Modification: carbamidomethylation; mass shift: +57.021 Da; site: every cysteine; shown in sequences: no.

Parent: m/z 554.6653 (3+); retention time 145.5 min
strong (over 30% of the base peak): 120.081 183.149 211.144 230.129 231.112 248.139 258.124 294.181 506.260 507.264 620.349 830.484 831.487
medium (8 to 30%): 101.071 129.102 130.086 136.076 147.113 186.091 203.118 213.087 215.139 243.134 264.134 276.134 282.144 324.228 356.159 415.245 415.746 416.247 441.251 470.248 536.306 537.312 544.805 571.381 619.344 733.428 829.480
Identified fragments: 101.071 (immonium Q), 129.102 (y1-H2O), 130.086 (y1-NH3), 147.113 (y1), 215.139 (a2), 243.134 (b2), 571.381 (y5), 619.344 (b6-H2O)
Leading candidate: IEIPPSVQQVPTIIK
Match confidence: weak, 60%

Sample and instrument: Derived from Macaca mulatta. Recorded for this sample: material: cerebrospinal fluid. The proteins were cleaved with trypsin. Measured on Q Exactive (HCD).